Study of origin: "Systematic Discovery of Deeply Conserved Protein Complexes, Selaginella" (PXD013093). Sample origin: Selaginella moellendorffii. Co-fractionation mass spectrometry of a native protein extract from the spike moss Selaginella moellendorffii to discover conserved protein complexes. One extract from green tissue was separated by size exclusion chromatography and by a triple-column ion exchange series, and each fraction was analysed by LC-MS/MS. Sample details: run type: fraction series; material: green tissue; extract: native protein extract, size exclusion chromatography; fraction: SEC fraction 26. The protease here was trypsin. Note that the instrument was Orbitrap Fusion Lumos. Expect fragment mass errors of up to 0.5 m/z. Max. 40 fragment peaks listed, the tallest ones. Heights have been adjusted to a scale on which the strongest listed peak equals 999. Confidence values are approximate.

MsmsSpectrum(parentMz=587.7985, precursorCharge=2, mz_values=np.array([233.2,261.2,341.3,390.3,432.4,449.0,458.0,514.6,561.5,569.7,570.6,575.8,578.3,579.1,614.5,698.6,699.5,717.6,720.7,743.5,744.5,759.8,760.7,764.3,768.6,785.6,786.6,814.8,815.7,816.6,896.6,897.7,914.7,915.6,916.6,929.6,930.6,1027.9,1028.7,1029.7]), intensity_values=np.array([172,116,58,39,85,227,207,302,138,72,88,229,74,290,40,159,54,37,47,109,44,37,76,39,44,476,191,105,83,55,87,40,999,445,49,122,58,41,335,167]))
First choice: FLESHEWVK (confidence 99%)
Mods: none
Elemental formula: C56H79N13O15
Calculated monoisotopic mass: 1173.5819 Da
Mass error: +0.5 ppm
Bond coverage: 8 of 8
Observed mass: 1173.582 Da
Fragment assignments:
432.4: y(3)
561.5: y(4)
698.6: y(5)
785.6: y(6)
914.7: y(7)
458.0: y(7)^2
514.6: y(8)^2
261.2: b(2)
390.3: b(3)
614.5: b(5)
743.5: b(6)
929.6: b(7)
1028.7: b(8)
768.6: y(6)-NH3
896.6: y(7)-H2O
449.0: y(7)-H2O^2
233.2: a(2)
579.1: parent-H2O^2
699.5: y(5) iso1
744.5: b(6) iso1
786.6: y(6) iso1
915.6: y(7) iso1
930.6: b(7) iso1
1029.7: b(8) iso1